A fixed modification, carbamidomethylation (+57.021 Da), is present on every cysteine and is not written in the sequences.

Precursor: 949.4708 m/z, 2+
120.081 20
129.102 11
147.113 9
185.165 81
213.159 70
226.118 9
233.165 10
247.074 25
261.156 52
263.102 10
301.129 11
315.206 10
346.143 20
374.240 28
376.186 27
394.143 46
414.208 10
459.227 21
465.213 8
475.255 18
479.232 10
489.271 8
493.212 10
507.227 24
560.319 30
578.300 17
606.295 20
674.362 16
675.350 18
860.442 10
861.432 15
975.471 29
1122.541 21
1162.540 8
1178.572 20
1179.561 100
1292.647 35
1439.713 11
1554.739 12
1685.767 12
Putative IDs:
#1 IVMDFLGFN[Deamidated]WNWINK [moderate, 65%]
#2 IVMDFLGFNWN[Deamidated]WINK [very weak, 35%]
The doubt is over which residue is modified.
Species: Homo sapiens
Identified fragments for the first candidate: y_1 = 147.113, y_2 = 261.156, y_3 = 374.240, y_4 = 560.319, y_5 = 674.362, y_6 = 860.442, y_7 = 975.471, y_8 = 1122.541, y_9 = 1179.561, y_10 = 1292.647, y_11 = 1439.713, y_12 = 1554.739, y_13 = 1685.767, b_2 = 213.159, b_4 = 459.227, b_5 = 606.295, y_1-H2O = 129.102, y_9-NH3 = 1162.540, a_2 = 185.165, a_5 = 578.300, internal MD = 247.074, internal DF = 263.102, internal WN = 301.129, internal VMD = 346.143, internal DFL = 376.186, internal MDF = 394.143, internal VMDF = 493.212, internal MDFL = 507.227, imm. F = 120.081

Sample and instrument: The sample is from Homo sapiens. For digestion, trypsin was used. Fragmentation was carried out by HCD.